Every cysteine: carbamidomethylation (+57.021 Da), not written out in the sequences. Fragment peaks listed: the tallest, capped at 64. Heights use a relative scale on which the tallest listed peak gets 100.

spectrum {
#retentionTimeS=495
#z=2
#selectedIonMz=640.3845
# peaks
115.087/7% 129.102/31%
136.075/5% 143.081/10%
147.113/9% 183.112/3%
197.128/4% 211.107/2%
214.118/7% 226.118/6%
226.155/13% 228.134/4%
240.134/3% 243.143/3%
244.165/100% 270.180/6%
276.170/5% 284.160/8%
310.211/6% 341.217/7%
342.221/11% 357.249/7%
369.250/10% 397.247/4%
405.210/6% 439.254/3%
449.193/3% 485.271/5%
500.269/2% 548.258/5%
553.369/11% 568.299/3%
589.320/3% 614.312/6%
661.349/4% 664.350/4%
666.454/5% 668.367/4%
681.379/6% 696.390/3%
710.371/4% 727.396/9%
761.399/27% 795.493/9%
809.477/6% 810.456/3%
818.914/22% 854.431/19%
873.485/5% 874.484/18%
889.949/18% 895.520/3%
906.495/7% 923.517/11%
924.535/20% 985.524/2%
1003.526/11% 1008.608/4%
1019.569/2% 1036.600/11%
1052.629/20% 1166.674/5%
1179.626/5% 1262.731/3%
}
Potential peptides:
- LNKEELPVIPK	99%
Mods: none; Molecular formula: C59H102N14O17; Monoisotopic mass: 1278.7547 Da; Precursor error: -0.2 ppm; Explained intensity: 54%; Bond coverage: 9 of 10; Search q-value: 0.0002; Observed mass: 1278.754 Da
Fragment matches: [(129.102, "y1-H2O"), (147.113, "y1"), (197.128, "internal PV"), (211.107, "b2-NH3"), (226.155, "y2-H2O"), (228.134, "b2"), (243.143, "internal NK"), (244.165, "y2"), (310.211, "internal LPV"), (357.249, "y3"), (439.254, "internal ELPV"), (485.271, "b4"), (500.269, "internal KEEL"), (553.369, "y5"), (614.312, "b5"), (666.454, "y6"), (710.371, "b6-NH3"), (727.396, "b6"), (795.493, "y7"), (895.520, "a8"), (906.495, "b8-NH3"), (923.517, "b8"), (924.535, "y8"), (1008.608, "a9"), (1019.569, "b9-NH3"), (1036.600, "b9"), (1052.629, "y9"), (1166.674, "y10")]

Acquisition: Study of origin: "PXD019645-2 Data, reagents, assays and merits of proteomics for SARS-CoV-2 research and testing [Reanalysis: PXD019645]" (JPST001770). Proteins were subjected to digestion with trypsin. The instrument was Orbitrap Fusion Lumos.